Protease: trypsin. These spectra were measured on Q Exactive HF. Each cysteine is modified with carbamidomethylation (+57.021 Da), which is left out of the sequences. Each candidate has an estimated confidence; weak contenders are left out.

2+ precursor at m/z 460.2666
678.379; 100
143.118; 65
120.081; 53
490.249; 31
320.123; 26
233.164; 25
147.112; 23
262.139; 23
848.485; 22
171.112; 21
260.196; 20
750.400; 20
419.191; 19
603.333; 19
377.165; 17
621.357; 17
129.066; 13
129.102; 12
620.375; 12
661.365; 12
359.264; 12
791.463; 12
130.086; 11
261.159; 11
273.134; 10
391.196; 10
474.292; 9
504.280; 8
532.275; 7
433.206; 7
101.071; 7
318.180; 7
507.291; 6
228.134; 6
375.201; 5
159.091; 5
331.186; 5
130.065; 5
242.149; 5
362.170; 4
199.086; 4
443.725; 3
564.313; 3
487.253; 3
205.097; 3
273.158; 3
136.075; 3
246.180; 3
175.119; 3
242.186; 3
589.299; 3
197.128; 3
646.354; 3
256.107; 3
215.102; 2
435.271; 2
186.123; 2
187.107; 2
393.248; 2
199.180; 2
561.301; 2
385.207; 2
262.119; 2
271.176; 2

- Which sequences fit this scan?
  AGLGFDVLK
Confidence: 99%

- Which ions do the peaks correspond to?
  [(678.379, "y6+"), (143.118, "int(GL-CO)"), (120.081, "immonium F"), (320.123, "int(GFD)"), (147.112, "y1+"), (848.485, "y8+"), (171.112, "int(GL)"), (260.196, "y2+"), (419.191, "int(GFDV)"), (621.357, "y5+"), (129.066, "b2+"), (129.102, "y1-H2O+"), (359.264, "y3+"), (791.463, "y7+"), (130.086, "y1-NH3+"), (474.292, "y4+"), (433.206, "int(LGFD)"), (101.071, "a2+"), (318.180, "int(LGF)"), (228.134, "int(GLG)"), (375.201, "int(GLGF)"), (242.149, "b3+"), (362.170, "int(FDV)"), (205.097, "int(GF)"), (242.186, "y2-H2O+"), (215.102, "int(DV)"), (187.107, "int(DV-CO)")]